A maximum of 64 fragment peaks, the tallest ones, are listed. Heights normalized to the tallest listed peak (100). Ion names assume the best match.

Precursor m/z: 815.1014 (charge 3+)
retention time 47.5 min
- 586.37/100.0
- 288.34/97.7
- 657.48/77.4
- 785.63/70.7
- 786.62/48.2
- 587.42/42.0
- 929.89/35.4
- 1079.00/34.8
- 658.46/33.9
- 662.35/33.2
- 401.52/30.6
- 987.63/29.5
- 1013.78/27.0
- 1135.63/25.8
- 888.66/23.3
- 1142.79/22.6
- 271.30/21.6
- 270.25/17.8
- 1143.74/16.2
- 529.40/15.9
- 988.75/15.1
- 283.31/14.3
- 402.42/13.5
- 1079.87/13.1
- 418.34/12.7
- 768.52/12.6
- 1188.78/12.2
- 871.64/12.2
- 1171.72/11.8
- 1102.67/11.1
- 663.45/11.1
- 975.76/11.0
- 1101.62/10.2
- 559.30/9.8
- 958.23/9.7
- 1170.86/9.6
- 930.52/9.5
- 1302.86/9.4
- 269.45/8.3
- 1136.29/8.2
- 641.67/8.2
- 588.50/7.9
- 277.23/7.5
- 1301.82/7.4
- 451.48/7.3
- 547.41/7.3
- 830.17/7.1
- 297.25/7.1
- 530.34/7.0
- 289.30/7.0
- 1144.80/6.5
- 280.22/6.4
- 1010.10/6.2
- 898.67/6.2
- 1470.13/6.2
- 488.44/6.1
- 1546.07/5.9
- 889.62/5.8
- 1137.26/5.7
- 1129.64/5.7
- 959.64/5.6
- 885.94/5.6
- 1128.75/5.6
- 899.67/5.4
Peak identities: 288.34 = y2 +LR; 401.52 = y3 +L; 529.40 = y4 +Q; 586.37 = y5 +G; 657.48 = y6 +A; 785.63 = y7 +Q; 898.67 = y8 +I; 1142.79 = y10 +ED; 418.34 = b1 +(itraq8)-I; 547.41 = b2 +E; 662.35 = b3 +D; 888.66 = b5 +PE; 987.63 = b6 +V; 1101.62 = b7 +N; 1188.78 = b8 +S; 1301.82 = b9 +I; 1546.07 = b11 +ED; 830.17 = b12++ +I; 929.89 = b14++ +QA; 958.23 = b15++ +G; 1079.00 = b17++ +QL; 270.25 = y2-H2O; 271.30 = y2-NH3; 768.52 = y7-NH3; 1171.72 = b8-NH3; 959.64 = a6; 1013.78 = y9 or y18++; 530.34 = y4 isotope; 587.42 = y5 isotope; 658.46 = y6 isotope; 663.45 = b3 isotope; 889.62 = b5 isotope; 988.75 = b6 isotope; 1143.74 = y10 isotope
Candidates:
1. (itraq8)-IEDPEVNSIEDIQAGQLLR	very high
Chemical formula: C98[13C]7H175N28[15N]O37; Mass error: -3.5 ppm; Bond coverage: 15 of 18; Protein match: Protein RRP5 homolog (Pdcd11, D3ZNI3); Location: 1316-1334; Order not fixed by the main ion series: P4-E5, E10-D11, L18-R19

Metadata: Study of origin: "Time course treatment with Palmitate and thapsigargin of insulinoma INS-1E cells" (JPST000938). Organism(s): Rattus rattus. Sample conditions: material: INS-1E insulinoma cells; strain: INS-1E. The digest was prepared with trypsin. For these measurements the instrument was LTQ Orbitrap Velos and fragmentation was done by CID. Fragments were measured at unit resolution, so match them within 0.5 m/z.